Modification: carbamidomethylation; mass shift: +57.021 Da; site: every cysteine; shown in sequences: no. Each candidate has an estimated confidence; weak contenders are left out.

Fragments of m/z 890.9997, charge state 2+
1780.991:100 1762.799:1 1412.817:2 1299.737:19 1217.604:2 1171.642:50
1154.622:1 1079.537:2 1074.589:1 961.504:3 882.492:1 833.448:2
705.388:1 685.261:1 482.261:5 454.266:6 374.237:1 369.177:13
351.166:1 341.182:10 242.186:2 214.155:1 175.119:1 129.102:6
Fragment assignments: 175.12 y1 +R, 705.39 y7, 833.45 y8 +Q, 961.50 y9 +Q, 1074.59 y10 +I, 1171.64 y11 +P, 1299.74 y12 +K, 1412.82 y13 +I, 369.18 b4, 482.26 b5 +I, 1154.62 y11-NH3, 351.17 b4-H2O, 341.18 a4, 454.27 a5, 882.49 precursor-NH3 2+, 1780.99 precursor, 242.19 int IK
Best hit: [-17.0265]-QGSLIKPIQQTTGASIR
Chance of being right: 99%
Also possible: n/a
Modifications: cyclisation to pyroglutamate on the N-terminus; Molecular formula: C77H133N23O25; Monoisotopic mass: 1779.9843 Da; Mass error: +0.3 ppm; Explained intensity: 94%; Backbone bonds with an ion: 8 of 16; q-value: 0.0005; Measured neutral mass: 1779.985 Da; Residues whose order the peaks leave open: Q1-L4, T11-I16

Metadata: Organism(s): Nicotiana benthamiana. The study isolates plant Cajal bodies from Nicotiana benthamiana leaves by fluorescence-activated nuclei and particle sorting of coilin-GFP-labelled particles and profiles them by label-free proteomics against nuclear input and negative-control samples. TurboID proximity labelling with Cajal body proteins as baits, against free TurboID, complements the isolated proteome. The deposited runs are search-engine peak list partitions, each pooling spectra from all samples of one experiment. Recorded for this sample: material: leaf nuclear fractions and isolated Cajal bodies; extract: fluorescence-activated sorted nuclei and particles, crosslink reversed; method: label-free, Orbitrap Exploris 480, top20 HCD; pooled peak list. The proteins underwent trypsin digestion. Note that fragments of known charge are reported as if singly charged.